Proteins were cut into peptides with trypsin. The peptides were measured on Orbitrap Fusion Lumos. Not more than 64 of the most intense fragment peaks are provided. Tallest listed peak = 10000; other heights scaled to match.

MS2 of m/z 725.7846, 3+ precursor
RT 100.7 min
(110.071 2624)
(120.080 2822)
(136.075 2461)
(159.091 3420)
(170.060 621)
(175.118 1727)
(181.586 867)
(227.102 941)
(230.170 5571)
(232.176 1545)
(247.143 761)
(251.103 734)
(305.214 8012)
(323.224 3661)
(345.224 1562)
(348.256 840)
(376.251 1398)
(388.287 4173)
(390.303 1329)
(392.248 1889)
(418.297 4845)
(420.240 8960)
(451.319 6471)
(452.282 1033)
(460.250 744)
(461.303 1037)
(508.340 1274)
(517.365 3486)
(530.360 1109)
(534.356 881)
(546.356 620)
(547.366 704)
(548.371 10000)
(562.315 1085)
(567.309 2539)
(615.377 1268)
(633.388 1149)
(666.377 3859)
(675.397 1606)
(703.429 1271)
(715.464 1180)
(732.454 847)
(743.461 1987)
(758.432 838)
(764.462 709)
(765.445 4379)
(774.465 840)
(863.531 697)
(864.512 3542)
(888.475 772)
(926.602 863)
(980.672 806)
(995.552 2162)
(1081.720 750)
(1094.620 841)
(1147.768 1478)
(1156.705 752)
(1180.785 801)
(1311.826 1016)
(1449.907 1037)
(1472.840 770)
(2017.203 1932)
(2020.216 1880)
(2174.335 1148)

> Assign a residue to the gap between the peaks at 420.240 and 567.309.
Between the peaks lies a gap of 147.069, matching phenylalanine (F), for which the residue mass is 147.068.

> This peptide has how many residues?
11 residues in total.

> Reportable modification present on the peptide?
Yes. Modification list: a TMTpro tag on the N-terminus, deamidation on N1, a TMTpro tag on K9 and a TMTpro tag on K11.

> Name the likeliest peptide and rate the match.
(+304.21)-N(+0.98)FVVVMVTK(+304.21)PK(+304.21) (99%)

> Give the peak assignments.
| m/z | ion |
|---|---|
| 120.080 | immonium F |
| 305.214 | tag ion |
| 392.248 | a1+ |
| 420.240 | b1+ |
| 451.319 | y1+ |
| 530.360 | y2-H2O+ |
| 548.371 | y2+ |
| 567.309 | b2+ |
| 666.377 | b3+ |
| 764.462 | internal-MVTK(+304.21) |
| 765.445 | b4+ |
| 864.512 | b5+ |
| 980.672 | y3+ |
| 995.552 | b6+ |
| 1081.720 | y4+ |
| 1094.620 | b7+ |
| 1180.785 | y5+ |
| 1311.826 | y6+ |

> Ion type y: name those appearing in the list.
y1, y2, y3, y4, y5 and y6.